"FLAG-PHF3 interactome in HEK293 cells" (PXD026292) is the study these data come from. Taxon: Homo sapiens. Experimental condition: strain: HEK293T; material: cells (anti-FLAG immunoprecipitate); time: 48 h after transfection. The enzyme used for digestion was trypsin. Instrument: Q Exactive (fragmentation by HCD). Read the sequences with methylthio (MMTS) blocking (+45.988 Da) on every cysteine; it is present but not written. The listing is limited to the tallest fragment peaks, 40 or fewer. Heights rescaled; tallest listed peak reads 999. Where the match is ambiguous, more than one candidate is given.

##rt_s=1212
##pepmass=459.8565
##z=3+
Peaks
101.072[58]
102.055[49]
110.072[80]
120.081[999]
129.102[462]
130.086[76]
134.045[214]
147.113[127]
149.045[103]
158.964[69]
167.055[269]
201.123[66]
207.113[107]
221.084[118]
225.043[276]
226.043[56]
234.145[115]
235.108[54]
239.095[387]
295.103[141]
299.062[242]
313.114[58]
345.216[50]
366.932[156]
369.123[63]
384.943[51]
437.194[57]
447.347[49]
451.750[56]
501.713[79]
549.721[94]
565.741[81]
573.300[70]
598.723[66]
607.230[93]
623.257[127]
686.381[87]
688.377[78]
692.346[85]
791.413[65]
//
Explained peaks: 134.045: y1; 235.108: b2; 437.194: b7^2; 501.713: b8^2; 565.741: b9^2; 313.114: y5-NH3^2; 607.230: y10-NH3^2; 207.113: a2; 101.072: imm Q; 102.055: imm E; 110.072: imm H; 120.081: imm F
Likeliest peptide: FSDKEEHEQND
Confidence: fair, 70%
Neutral mass: 1376.548 Da